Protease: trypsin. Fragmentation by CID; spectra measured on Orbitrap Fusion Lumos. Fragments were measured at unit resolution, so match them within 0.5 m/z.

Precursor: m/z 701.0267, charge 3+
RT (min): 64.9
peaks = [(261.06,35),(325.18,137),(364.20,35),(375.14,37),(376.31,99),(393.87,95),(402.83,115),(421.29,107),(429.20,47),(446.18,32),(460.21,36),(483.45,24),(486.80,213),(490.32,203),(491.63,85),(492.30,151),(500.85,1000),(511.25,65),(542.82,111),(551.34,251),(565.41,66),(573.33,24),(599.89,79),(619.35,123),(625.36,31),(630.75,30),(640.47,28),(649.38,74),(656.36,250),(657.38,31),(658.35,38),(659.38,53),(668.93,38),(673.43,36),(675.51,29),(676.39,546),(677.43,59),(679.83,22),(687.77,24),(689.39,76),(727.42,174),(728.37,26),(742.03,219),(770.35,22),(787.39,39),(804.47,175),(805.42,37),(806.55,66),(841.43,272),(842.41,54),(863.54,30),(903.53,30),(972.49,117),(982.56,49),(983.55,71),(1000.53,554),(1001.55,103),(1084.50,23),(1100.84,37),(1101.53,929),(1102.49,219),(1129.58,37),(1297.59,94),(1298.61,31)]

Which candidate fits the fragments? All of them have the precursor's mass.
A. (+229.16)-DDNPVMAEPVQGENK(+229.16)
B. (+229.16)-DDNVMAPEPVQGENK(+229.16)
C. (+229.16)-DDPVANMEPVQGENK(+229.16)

Result: C, (+229.16)-DDPVANMEPVQGENK(+229.16).

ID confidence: very high
Peak assignments:
376.31,y1+
402.83,y5++
421.29,b6++
460.21,b2+
486.80,b7++
490.32,y2+
500.85,y7++
551.34,b8++
565.41,y8++
599.89,b9++
619.35,y3+
630.75,y9++
649.38,b10++
656.36,b4+
657.38,b4+ iso1
658.35,y4-H2O+
659.38,y4-NH3+
676.39,y4+
677.43,y4+ iso1
687.77,y10++
727.42,b5+
728.37,b5+ iso1
742.03,b12++
787.39,y5-NH3+
804.47,y5+
805.42,y5+ iso1
806.55,b13++
841.43,b6+
842.41,b6+ iso1
863.54,b14++
903.53,y6+
972.49,b7+
982.56,y7-H2O+
983.55,y7-NH3+
1000.53,y7+
1001.55,y7+ iso1
1084.50,b8-NH3+
1101.53,b8+
1102.49,b8+ iso1
1129.58,y8+
1297.59,b10+
1298.61,b10+ iso1